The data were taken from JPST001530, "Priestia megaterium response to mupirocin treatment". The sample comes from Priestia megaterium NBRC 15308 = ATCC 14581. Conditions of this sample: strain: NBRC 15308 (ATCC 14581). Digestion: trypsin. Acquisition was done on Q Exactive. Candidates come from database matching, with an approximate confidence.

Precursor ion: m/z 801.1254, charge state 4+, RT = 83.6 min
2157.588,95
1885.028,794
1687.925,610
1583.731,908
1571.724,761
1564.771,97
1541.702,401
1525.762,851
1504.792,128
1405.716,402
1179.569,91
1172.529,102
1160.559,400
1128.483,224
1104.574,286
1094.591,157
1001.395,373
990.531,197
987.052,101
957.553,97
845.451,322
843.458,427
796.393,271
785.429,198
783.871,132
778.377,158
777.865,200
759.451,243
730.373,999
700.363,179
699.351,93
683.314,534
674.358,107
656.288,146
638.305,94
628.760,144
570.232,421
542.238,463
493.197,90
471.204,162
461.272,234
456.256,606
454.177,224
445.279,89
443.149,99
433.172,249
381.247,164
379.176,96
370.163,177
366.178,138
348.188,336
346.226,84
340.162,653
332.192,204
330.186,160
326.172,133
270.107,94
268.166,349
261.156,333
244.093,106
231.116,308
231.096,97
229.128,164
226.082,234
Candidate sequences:
1. GIPGGQMANTEDVENYPGYDHILGPDLSNK [toss-up, 60%]
Observed mass: 3200.472 Da
Peak identities: 261.156 [y2], 348.188 [y3], 461.272 [y4], 730.373 [y7], 843.458 [y8], 1525.762 [y14], 268.166 [b3], 270.107 [int(GPD)], 326.172 [int(PDL)], 340.162 [int(PGGQ)], 366.178 [int(DHI)], 381.247 [int(ILGP)], 433.172 [int(PGYD)], 471.204 [int(PGGQM)], 542.238 [int(PGGQMA)], 570.232 [int(PGYDH)], 683.314 [int(PGYDHI)]